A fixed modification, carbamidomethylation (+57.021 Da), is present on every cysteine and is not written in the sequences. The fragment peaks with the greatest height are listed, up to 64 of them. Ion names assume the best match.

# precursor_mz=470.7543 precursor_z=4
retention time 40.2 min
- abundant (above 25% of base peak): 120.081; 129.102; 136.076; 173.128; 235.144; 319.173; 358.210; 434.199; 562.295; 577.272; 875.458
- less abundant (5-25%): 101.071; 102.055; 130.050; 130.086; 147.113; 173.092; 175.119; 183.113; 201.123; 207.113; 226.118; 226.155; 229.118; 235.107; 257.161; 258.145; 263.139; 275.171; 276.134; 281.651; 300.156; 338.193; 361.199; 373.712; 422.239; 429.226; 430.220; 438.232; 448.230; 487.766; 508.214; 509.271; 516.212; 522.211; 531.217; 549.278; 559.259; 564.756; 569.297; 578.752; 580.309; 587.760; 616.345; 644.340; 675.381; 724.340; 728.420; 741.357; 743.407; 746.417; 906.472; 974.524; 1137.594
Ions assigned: [(175.119, "y1 +R"), (319.173, "y3 +SG"), (434.199, "y4 +D"), (562.295, "y5 +K"), (281.651, "y5²⁺"), (675.381, "y6 +I"), (338.193, "y6²⁺"), (746.417, "y7 +A"), (373.712, "y7²⁺"), (875.458, "y8 +E"), (438.232, "y8²⁺"), (974.524, "y9 +V"), (487.766, "y9²⁺"), (1137.594, "y10 +Y"), (569.297, "y10²⁺"), (644.340, "b6"), (743.407, "b7 +V"), (906.472, "b8 +Y"), (429.226, "y8-H2O²⁺"), (616.345, "a6"), (173.092, "AT internal"), (173.128, "TV-CO internal"), (183.113, "TV-H2O internal"), (201.123, "TV internal"), (226.118, "KD(-h2o) internal"), (229.118, "VE internal"), (235.144, "VY-CO internal"), (263.139, "VY internal"), (300.156, "VEA internal"), (102.055, "E immonium"), (120.081, "F immonium"), (136.076, "Y immonium")]
Best match: VKD(-h2o)FATVYVEAIKDSGR (0.45); else VKDFAT(-h2o)VYVEAIKDSGR (0.40)
The peaks do not settle the modification site.
Species: Bos taurus | Observed mass: 1878.988 Da

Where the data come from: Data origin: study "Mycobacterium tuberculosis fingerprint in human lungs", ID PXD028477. Organisms in this study: Homo sapiens and Mycobacterium tuberculosis H37Rv. Sample conditions: material: exhaled breath condensate; extract: total protein, trypsin digest. The proteins had been digested by trypsin. Acquisition instrument: Q Exactive HF-X.